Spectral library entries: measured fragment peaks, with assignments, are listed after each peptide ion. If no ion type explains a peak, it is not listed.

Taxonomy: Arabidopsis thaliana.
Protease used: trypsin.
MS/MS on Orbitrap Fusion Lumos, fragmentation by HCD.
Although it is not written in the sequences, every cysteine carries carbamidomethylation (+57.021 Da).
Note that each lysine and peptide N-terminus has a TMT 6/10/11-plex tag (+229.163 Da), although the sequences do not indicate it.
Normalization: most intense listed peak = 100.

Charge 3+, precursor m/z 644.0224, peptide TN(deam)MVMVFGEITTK
120.081 40 imm F
187.072 10 internal GE
205.097 10 internal FG
230.170 24 whole tag
334.140 13 internal FGE
376.276 51 y1
446.246 32 b2
477.324 55 y2
577.287 12 b3
578.372 100 y3
676.355 38 b4
691.457 27 y4
807.395 80 b5
877.519 18 y6
906.464 68 b6
1024.587 9 y7
1053.531 12 b7
1110.551 10 b8
1239.595 27 b9
Estimated confidence: near certain